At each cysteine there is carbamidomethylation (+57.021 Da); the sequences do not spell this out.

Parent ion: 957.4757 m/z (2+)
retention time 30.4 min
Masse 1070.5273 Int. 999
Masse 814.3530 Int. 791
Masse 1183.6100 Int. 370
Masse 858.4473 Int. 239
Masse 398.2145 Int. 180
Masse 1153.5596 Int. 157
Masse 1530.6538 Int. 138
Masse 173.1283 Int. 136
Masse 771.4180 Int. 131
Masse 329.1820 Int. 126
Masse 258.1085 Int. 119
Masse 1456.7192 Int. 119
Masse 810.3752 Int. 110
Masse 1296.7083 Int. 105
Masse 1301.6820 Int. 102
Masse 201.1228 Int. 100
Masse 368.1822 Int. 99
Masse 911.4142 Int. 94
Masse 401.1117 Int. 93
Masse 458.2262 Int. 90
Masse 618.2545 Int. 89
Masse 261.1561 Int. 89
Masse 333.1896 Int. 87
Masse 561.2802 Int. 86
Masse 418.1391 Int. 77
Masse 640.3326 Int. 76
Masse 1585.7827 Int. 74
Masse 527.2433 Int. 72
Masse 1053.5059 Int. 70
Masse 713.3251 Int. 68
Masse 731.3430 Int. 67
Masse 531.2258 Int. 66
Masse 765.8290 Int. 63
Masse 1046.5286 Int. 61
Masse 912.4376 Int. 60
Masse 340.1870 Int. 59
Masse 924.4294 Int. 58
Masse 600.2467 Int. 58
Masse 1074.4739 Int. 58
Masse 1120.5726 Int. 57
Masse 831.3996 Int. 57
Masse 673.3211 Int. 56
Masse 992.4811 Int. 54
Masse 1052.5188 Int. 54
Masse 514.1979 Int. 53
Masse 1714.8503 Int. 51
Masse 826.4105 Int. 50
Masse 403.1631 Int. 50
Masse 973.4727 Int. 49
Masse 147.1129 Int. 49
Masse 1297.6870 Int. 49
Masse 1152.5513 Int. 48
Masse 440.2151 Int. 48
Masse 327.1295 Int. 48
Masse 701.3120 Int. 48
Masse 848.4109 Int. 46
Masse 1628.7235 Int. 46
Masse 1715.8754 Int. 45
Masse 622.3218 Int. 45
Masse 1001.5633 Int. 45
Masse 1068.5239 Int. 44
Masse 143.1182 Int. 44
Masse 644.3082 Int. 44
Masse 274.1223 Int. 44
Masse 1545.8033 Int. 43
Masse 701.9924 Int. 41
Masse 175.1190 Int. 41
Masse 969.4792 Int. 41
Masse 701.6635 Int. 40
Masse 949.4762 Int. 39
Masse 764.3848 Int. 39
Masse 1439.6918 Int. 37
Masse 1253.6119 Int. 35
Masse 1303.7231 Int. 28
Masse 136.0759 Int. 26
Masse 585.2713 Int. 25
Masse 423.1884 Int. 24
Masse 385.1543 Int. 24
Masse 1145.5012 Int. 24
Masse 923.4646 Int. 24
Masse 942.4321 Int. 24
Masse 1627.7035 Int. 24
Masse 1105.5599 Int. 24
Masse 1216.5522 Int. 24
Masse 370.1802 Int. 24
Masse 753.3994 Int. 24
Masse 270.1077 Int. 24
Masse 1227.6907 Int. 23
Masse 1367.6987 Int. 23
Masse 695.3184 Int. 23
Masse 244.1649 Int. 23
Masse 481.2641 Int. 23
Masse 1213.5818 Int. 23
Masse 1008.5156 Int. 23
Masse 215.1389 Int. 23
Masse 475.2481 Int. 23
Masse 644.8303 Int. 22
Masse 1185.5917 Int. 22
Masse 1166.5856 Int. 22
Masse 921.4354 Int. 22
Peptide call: SIQECILPDSPLYHNK, firm, 99%
PTMs: only the fixed ones; Molecular formula: C84H132N22O27S; Mass error: +0.8 ppm; From protein: Sphingomyelin phosphodiesterase 4 (SMPD4, Q9NXE4); Measured neutral mass: 1912.937 Da; Order taken from the database: S1-I2, P11-L12
Ions assigned:
147.1129,y1
261.1561,y2
398.2145,y3
561.2802,y4
771.4180,y6
858.4473,y7
973.4727,y8
1070.5273,y9
1183.6100,y10
1296.7083,y11
1456.7192,y12
1585.7827,y13
201.1228,b2
329.1820,b3
458.2262,b4
618.2545,b5
731.3430,b6
1052.5188,y9-18
1053.5059,y9-17
1166.5856,y10-17
640.3326,y11-17^2+
1439.6918,y12-17
848.4109,y14-18^2+
440.2151,b4-18
600.2467,b5-18
713.3251,b6-18
826.4105,b7-18
923.4646,b8-18
173.1283,a2
258.1085,QE internal
274.1223,CI internal
385.1543,ECI-18 internal
403.1631,ECI internal
418.1391,QEC internal
531.2258,IQEC internal
673.3211,PDSPLY internal
136.0759,immonium Y

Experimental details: This sample is of Homo sapiens origin. MS2 fragmentation method: HCD.